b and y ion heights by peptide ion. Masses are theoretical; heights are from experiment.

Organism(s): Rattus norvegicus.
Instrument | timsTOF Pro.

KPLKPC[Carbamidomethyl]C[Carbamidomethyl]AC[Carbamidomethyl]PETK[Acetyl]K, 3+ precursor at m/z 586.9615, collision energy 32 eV
317.22=13 "y2"
322.68=18 "y5²⁺"
339.24=53 "b3"
402.70=21 "y6²⁺"
418.27=25 "y3"
442.73=26 "b7²⁺"
467.33=20 "b4"
478.25=20 "b8²⁺"
518.23=17 "y8²⁺"
547.31=16 "y4"
558.26=21 "b9²⁺"
598.25=6 "y9²⁺"
644.36=72 "y5"
646.78=29 "y10²⁺"
671.31=14 "b11²⁺"
710.82=24 "y11²⁺"
721.83=20 "b12²⁺"
767.36=20 "y12²⁺"
804.39=34 "y6"
806.89=16 "b13²⁺"
815.89=100 "y13²⁺"
875.43=19 "y7"
884.45=8 "b7"
955.49=15 "b8"
1035.46=14 "y8"
1115.52=16 "b9"
1195.49=9 "y9"
1292.54=19 "y10"
1420.64=12 "y11"

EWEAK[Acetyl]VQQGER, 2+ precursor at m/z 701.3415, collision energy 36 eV
304.16=48 "y2"
316.13=33 "b2"
361.18=33 "y3"
445.17=53 "b3"
489.24=51 "y4"
516.21=36 "b4"
617.30=100 "y5"
686.31=38 "b5"
716.37=65 "y6"
785.38=27 "b6"
886.47=48 "y7"
957.51=30 "y8"
1041.50=27 "b8"
1086.55=20 "y9"

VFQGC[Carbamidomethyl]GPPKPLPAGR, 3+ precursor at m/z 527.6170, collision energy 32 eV
375.20=48 "b3"
400.23=62 "y4"
466.79=81 "y9²⁺"
495.30=78 "y10²⁺"
513.31=52 "y5"
575.31=66 "y11²⁺"
603.82=84 "y12²⁺"
610.37=100 "y6"
667.85=69 "y13²⁺"
738.46=82 "y7"
741.39=85 "y14²⁺"
835.51=74 "y8"
932.57=17 "y9"
989.59=17 "y10"
1206.64=42 "y12"

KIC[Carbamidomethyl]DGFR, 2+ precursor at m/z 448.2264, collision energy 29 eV
379.21=16 "y3"
402.22=13 "b3"
494.24=16 "y4"
517.24=13 "b4"
654.27=100 "y5"
721.33=16 "b6"
767.35=35 "y6"

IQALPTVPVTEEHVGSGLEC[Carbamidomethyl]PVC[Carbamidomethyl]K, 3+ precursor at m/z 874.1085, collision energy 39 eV
242.15=45 "b2"
307.14=13 "y2"
313.19=80 "b3"
426.27=42 "b4"
624.37=27 "b6"
723.44=16 "b7"
792.34=19 "y6"
851.38=15 "y15²⁺"
900.92=6 "y16²⁺"
905.42=6 "y7"
949.44=38 "y17²⁺"
962.44=13 "y8"
1049.50=54 "y19²⁺"
1098.03=100 "y20²⁺"
1106.50=27 "y10"
1154.57=35 "y21²⁺"
1190.09=39 "y22²⁺"

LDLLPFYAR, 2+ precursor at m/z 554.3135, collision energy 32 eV
229.12=15 "b2"
342.20=17 "b3"
409.22=27 "y3"
653.34=100 "y5"
766.42=7 "y6"
879.51=29 "y7"
994.54=22 "y8"

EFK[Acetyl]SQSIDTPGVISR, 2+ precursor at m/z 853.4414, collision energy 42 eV
262.15=46 "y2"
375.24=27 "y3"
447.22=47 "b3"
474.30=30 "y4"
531.32=27 "y5"
534.26=32 "b4"
628.38=100 "y6"
662.31=22 "b5"
729.43=50 "y7"
749.35=10 "b6"
844.45=64 "y8"
862.43=35 "b7"
957.54=36 "y9"
977.46=23 "b8"
1044.57=36 "y10"
1078.51=22 "b9"
1172.63=44 "y11"
1175.56=23 "b10"
1259.66=24 "y12"
1331.65=14 "b12"
1429.76=20 "y13"

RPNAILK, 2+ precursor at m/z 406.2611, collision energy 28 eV
254.16=21 "b2"
260.20=15 "y2"
368.20=32 "b3"
439.24=100 "b4"
552.33=89 "b5"
558.36=15 "y5"
655.41=32 "y6"
665.41=18 "b6"

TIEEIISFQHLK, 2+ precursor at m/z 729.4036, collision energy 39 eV
344.18=34 "b3"
473.22=33 "b4"
586.31=100 "b5"
672.38=46 "y5"
759.41=91 "y6"
872.50=42 "y7"
933.49=20 "b8"
985.58=16 "y8"
1114.63=42 "y9"
1243.67=48 "y10"

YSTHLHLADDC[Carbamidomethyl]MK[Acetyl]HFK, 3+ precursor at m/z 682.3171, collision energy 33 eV
294.18=49 "y2"
370.18=34 "b6²⁺"
426.72=63 "b7²⁺"
431.24=52 "y3"
446.71=60 "y6²⁺"
462.24=65 "b8²⁺"
504.23=78 "y7²⁺"
561.74=81 "y8²⁺"
577.27=48 "b10²⁺"
601.35=31 "y4"
602.29=27 "b5"
653.80=31 "y10²⁺"
722.33=100 "y11²⁺"
722.80=53 "b12²⁺"
732.39=48 "y5"
739.35=33 "b6"
778.87=36 "y12²⁺"
807.86=28 "b13²⁺"
847.40=16 "y13²⁺"
852.44=43 "b7"
892.42=7 "y6"
897.92=52 "y14²⁺"
941.44=62 "y15²⁺"
1007.44=27 "y7"
1122.47=25 "y8"
1153.53=42 "b10"
1193.51=40 "y9"
1306.59=42 "y10"

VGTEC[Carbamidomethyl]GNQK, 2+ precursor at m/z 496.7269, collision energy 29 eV
258.14=86 "b3"
275.17=100 "y2"
389.21=59 "y3"
446.24=67 "y4"
547.22=78 "b5"
606.27=92 "y5"
718.28=46 "b7"
735.31=62 "y6"
836.36=35 "y7"
846.34=42 "b8"
893.38=71 "y8"